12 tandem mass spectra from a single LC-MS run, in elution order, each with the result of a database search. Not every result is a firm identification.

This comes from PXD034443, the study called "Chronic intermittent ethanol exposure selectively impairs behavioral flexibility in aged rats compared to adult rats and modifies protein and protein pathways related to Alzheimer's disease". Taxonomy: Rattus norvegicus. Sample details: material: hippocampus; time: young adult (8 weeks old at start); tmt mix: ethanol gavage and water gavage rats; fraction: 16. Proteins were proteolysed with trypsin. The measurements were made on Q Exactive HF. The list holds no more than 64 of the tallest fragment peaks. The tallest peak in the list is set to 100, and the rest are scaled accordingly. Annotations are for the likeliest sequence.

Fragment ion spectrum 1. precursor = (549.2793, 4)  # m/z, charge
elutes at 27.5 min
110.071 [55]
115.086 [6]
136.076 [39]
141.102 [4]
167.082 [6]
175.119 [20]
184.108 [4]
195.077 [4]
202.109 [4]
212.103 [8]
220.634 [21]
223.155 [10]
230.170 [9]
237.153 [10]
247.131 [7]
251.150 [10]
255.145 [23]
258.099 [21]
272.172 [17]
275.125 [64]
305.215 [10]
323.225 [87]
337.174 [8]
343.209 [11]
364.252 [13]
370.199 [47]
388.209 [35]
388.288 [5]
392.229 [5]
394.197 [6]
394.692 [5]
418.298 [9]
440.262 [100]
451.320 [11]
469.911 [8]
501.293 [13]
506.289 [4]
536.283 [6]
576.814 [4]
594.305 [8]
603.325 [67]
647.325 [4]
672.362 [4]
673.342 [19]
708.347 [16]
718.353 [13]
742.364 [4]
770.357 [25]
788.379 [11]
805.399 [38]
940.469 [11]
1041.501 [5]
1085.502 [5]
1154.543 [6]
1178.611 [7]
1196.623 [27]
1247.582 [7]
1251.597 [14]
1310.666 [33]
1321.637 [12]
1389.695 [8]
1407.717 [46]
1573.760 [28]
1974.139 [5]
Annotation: {"175.119": "y1", "272.172": "y2", "343.209": "y3", "440.262": "y4", "220.634": "y4^2", "603.325": "y5", "718.353": "y6", "255.145": "y2-NH3", "1085.502": "y10-H2O", "1573.760": "b12-H2O", "110.071": "H immonium", "136.076": "Y immonium", "305.215": "tag ion"}
Possible sequences:
1. [TMTpro]-HHIIGDNPNSSDYPAPR 90%

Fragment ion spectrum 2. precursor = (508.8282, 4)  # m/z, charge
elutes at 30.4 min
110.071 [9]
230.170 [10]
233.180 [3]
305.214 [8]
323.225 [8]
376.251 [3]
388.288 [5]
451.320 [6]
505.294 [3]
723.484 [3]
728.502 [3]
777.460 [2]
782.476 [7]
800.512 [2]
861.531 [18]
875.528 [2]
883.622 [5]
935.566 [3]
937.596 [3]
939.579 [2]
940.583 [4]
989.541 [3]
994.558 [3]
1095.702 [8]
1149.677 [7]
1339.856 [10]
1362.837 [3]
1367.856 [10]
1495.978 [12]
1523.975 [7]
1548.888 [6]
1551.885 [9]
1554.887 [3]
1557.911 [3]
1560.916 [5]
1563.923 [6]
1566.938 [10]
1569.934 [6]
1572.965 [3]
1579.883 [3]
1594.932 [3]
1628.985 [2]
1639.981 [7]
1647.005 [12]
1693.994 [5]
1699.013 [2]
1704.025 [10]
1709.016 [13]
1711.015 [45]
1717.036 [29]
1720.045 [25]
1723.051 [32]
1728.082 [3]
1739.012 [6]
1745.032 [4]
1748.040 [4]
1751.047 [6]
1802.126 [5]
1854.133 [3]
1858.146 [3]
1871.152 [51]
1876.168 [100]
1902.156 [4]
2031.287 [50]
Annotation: {"451.320": "y1", "883.622": "y2", "1095.702": "y4", "376.251": "b1", "505.294": "b2", "937.596": "b3", "1149.677": "b5", "305.214": "tag ion"}
Possible sequences:
1. [TMTpro]-AEK[TMTpro]PDK[TMTpro]K[TMTpro] 90%

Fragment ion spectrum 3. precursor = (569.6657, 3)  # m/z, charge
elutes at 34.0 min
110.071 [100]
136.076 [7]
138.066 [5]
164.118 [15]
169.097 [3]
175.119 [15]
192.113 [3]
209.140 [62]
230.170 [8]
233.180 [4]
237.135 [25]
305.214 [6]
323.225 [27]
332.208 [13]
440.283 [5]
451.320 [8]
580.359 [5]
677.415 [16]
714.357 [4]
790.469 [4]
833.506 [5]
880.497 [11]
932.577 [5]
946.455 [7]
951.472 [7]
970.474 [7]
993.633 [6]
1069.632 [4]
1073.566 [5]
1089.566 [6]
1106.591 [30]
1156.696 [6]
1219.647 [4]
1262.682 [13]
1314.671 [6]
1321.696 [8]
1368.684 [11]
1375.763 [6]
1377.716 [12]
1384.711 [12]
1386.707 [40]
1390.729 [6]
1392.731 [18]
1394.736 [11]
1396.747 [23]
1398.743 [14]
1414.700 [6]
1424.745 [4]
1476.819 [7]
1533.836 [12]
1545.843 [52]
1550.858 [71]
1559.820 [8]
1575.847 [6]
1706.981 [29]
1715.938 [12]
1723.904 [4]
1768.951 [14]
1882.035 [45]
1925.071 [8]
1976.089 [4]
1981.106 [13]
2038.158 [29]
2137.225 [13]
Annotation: {"175.119": "y1", "714.357": "y5", "970.474": "y7", "993.633": "b3", "1156.696": "b4", "1706.981": "parent", "136.076": "Y immonium", "305.214": "tag ion"}
Possible sequences:
1. [TMTpro]-K[TMTpro]QQYFTQR 90%

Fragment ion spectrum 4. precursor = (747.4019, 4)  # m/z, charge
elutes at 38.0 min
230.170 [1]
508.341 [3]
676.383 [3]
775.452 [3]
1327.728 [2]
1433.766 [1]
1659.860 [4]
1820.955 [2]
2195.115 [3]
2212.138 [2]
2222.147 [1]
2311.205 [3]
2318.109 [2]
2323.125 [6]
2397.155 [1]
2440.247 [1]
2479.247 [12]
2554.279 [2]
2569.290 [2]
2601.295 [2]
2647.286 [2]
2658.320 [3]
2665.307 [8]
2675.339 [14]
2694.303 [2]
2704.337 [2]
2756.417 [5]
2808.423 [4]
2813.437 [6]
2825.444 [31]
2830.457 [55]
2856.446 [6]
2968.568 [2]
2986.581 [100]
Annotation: {"508.341": "y2", "1433.766": "y12", "1659.860": "y14", "2212.138": "y20", "2311.205": "y21", "2440.247": "y22", "2569.290": "y23", "676.383": "b3", "775.452": "b4", "1327.728": "b10", "2222.147": "b19", "2479.247": "b22", "2195.115": "y20-NH3", "1820.955": "b15-NH3", "2986.581": "parent"}
Possible sequences:
1. [TMTpro]-LEEVPGGQGRPEAGRPASEAADGK[TMTpro] 90%

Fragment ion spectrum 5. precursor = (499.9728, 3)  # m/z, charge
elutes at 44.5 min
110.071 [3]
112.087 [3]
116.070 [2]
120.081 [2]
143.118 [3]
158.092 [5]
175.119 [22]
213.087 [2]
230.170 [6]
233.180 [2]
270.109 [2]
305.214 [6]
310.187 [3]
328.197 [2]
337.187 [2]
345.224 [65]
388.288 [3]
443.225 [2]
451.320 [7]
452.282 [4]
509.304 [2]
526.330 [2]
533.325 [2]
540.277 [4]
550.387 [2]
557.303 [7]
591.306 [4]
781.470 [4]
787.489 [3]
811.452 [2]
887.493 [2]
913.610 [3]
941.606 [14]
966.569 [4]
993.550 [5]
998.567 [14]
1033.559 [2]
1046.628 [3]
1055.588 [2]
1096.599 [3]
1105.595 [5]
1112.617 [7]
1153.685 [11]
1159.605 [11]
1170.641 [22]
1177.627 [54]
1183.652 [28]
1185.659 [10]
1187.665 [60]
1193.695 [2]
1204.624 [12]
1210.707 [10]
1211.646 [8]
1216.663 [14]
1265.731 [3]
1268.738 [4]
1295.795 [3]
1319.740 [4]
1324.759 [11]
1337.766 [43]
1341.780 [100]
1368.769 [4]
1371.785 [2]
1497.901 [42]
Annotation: {"175.119": "y1", "345.224": "y3", "557.303": "y5", "1046.628": "y7", "452.282": "b1", "509.304": "b2", "941.606": "b3", "1153.685": "b5", "1210.707": "b6", "158.092": "y1-NH3", "328.197": "y3-NH3", "443.225": "y4-NH3", "540.277": "y5-NH3", "913.610": "a3", "1497.901": "parent", "270.109": "int(PDG)", "112.087": "R-NH3 immonium", "120.081": "F immonium", "305.214": "tag ion"}
Possible sequences:
1. [TMTpro]-FGK[TMTpro]PDGLR 99%

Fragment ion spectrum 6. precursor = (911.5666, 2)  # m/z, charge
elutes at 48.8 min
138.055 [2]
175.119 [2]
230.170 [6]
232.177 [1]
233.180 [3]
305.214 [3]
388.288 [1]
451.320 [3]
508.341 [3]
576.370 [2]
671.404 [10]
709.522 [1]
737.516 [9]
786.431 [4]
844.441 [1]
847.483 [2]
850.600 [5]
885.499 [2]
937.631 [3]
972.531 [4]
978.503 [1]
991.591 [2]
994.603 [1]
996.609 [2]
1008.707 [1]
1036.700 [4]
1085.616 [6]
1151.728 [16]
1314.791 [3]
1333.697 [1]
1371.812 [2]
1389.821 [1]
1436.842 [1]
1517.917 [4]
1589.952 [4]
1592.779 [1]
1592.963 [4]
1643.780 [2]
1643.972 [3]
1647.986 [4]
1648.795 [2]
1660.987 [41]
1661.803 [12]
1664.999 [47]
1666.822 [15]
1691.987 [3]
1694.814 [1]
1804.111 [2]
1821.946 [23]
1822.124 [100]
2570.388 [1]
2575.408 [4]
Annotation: {"451.320": "y1", "508.341": "y2", "671.404": "y3", "885.499": "y5", "972.531": "y6", "1085.616": "y7", "737.516": "b1", "850.600": "b2", "937.631": "b3", "1151.728": "b5", "576.370": "b5^2", "1314.791": "b6", "1371.812": "b7", "709.522": "a1", "1822.124": "parent", "305.214": "tag ion"}
Possible sequences:
1. [TMTpro]-K[TMTpro]LSDVYGK[TMTpro] 75%
2. anything else 25%

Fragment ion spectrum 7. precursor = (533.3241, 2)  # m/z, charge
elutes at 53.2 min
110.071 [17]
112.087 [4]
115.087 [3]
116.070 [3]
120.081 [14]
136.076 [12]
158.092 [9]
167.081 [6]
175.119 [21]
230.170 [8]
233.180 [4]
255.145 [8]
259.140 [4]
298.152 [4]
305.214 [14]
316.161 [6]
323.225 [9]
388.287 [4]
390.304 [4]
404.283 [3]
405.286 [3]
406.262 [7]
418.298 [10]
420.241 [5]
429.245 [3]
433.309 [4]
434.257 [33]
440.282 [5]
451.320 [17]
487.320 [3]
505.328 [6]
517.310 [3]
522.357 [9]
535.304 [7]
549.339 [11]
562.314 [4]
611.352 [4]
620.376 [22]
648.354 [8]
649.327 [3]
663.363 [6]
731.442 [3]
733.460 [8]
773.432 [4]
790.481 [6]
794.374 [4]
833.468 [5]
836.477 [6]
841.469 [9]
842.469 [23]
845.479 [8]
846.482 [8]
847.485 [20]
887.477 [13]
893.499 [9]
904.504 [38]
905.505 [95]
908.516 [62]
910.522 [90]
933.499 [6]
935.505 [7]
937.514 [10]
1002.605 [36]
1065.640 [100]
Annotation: {"175.119": "y1", "517.310": "y5", "648.354": "y6", "418.298": "b1", "549.339": "b2", "620.376": "b3", "733.460": "b4", "790.481": "b5", "158.092": "y1-NH3", "259.140": "y2-NH3", "316.161": "y3-NH3", "429.245": "y4-NH3", "390.304": "a1", "1065.640": "parent", "112.087": "R-NH3 immonium", "305.214": "tag ion"}
Possible sequences:
1. [TMTpro]-IMAIGTR 90%

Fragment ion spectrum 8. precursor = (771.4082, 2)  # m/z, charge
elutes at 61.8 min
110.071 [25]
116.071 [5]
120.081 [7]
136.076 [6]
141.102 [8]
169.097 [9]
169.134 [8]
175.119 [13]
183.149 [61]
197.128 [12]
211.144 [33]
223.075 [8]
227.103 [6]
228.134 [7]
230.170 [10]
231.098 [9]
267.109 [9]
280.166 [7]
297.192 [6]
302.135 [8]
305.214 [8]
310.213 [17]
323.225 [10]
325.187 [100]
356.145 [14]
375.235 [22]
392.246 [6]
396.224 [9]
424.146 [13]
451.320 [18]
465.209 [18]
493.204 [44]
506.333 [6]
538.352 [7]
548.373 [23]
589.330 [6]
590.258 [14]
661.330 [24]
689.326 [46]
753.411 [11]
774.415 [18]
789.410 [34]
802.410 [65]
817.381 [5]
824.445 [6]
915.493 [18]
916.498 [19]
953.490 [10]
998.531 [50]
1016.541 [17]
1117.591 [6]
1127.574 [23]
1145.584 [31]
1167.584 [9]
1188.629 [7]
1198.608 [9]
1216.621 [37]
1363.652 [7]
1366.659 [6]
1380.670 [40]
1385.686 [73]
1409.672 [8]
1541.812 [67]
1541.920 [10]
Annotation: {"175.119": "y1", "375.235": "y3", "589.330": "y5", "789.410": "y7", "392.246": "b1", "753.411": "b4", "824.445": "b5", "953.490": "b6", "1167.584": "b8", "1541.812": "parent", "120.081": "F immonium", "305.214": "tag ion"}
Possible sequences:
1. [TMTpro]-SFVDAEVDVTR 90%

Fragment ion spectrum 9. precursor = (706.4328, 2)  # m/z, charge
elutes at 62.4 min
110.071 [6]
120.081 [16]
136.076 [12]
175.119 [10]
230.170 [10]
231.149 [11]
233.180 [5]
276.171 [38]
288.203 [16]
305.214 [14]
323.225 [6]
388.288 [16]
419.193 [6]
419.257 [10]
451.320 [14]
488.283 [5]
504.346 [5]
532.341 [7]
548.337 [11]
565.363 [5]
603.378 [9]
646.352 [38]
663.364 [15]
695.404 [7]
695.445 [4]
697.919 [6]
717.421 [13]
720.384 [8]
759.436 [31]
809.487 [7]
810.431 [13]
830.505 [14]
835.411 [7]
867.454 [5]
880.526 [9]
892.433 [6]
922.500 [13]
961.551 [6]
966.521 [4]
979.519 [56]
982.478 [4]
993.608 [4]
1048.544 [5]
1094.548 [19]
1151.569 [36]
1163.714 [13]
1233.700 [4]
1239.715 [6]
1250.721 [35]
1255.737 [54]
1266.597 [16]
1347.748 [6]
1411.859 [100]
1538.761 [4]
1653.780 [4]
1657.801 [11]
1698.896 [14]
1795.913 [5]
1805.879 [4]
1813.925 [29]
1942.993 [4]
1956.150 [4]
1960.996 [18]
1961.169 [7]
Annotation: {"451.320": "y1", "695.445": "y3", "809.487": "y4", "880.526": "y5", "993.608": "y6", "419.257": "b1", "532.341": "b2", "603.378": "b3", "717.421": "b4", "830.505": "b5", "961.551": "b6", "504.346": "a2", "697.919": "parent-NH3^2", "1411.859": "parent", "305.214": "tag ion"}
Possible sequences:
1. [TMTpro]-NIANIMK[TMTpro] 90%

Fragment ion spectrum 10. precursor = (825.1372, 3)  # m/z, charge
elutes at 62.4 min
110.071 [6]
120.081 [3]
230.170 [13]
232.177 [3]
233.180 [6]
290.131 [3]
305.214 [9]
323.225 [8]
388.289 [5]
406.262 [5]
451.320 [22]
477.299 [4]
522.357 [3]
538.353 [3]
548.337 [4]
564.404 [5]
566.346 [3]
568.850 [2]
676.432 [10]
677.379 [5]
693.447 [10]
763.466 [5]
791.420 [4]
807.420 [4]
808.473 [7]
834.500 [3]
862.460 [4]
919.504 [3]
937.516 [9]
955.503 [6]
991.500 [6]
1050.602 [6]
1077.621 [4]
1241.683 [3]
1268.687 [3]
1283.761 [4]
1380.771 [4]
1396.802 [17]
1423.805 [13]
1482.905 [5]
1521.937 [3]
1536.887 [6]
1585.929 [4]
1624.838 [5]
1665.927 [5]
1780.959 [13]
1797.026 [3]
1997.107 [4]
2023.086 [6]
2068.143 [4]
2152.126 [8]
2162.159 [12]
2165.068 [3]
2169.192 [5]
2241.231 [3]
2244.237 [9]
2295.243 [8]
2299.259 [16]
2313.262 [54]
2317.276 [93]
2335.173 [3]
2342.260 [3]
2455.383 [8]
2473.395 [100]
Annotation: {"451.320": "y1", "564.404": "y2", "693.447": "y3", "808.473": "y4", "937.516": "y5", "1050.602": "y6", "1482.905": "y7", "1797.026": "y10", "1997.107": "y12", "2068.143": "y13", "406.262": "b1", "477.299": "b2", "548.337": "b3", "677.379": "b4", "791.420": "b5", "862.460": "b6", "991.500": "b7", "1423.805": "b8", "1536.887": "b9", "1665.927": "b10", "1780.959": "b11", "955.503": "b12^2", "2023.086": "b13", "919.504": "y5-H2O", "2473.395": "parent", "305.214": "tag ion"}
Possible sequences:
1. [TMTpro]-TAAENAEK[TMTpro]IEDELK[TMTpro] 99%

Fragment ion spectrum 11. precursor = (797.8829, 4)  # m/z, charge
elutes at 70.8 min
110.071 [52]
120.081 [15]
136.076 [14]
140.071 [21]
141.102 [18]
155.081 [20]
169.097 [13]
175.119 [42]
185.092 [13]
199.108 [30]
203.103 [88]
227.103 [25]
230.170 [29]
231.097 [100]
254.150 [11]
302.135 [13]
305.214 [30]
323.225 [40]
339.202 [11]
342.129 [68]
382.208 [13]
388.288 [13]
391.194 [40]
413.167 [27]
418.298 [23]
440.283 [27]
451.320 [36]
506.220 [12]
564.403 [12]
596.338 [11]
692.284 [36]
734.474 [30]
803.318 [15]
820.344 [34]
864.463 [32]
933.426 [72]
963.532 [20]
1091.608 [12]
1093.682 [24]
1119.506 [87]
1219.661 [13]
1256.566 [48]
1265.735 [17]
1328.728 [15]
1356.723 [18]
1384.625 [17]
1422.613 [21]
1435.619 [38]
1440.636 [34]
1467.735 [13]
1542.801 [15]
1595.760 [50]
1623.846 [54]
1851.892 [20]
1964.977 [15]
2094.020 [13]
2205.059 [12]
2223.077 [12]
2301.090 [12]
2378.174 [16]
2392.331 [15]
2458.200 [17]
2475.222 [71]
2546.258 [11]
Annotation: {"175.119": "y1", "391.194": "y3", "506.220": "y4", "692.284": "y6", "820.344": "y7", "933.426": "y8", "1119.506": "y9", "1256.566": "y10", "1384.625": "y11", "803.318": "y7-NH3", "254.150": "int(PGV)", "342.129": "int(PED)", "382.208": "int(PGVQ)", "413.167": "int(APED)", "110.071": "H immonium", "136.076": "Y immonium", "305.214": "tag ion"}
Possible sequences:
1. [TMTpro]-TEAPEDAPGVQELYQHWLQGEDSER 90%

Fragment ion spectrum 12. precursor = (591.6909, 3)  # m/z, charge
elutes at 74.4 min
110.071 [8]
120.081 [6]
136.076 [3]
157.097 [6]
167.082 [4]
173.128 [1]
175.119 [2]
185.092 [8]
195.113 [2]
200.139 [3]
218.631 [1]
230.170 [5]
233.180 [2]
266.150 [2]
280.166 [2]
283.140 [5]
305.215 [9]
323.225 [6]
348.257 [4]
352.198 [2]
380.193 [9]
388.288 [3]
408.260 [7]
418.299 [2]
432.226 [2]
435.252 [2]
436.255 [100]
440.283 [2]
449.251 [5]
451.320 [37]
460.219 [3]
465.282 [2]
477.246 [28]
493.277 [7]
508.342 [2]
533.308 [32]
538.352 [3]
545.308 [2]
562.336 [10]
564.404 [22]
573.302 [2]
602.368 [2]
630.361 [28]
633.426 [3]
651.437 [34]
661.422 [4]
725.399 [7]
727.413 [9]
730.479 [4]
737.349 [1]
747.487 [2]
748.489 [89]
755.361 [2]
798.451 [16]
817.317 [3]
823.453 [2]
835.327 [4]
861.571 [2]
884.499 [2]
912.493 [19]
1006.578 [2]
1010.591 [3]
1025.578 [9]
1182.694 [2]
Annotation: {"451.320": "y1", "564.404": "y2", "651.437": "y3", "748.489": "y4", "861.571": "y5", "436.255": "b1", "533.308": "b2", "630.361": "b3", "727.413": "b4", "798.451": "b5", "912.493": "b6", "1025.578": "b7", "633.426": "y3-H2O", "730.479": "y4-H2O", "408.260": "a1", "602.368": "a3", "884.499": "a6", "157.097": "int(PS-CO)", "167.082": "int(PS-H2O)", "185.092": "int(PS)", "195.113": "int(PP)", "266.150": "int(PPA)", "283.140": "int(PAN)", "380.193": "int(PPAN)", "477.246": "int(PPPAN)", "493.277": "int(PPANL)", "305.215": "tag ion"}
Possible sequences:
1. [TMTpro]-MPPPANLPSLK[TMTpro] 99%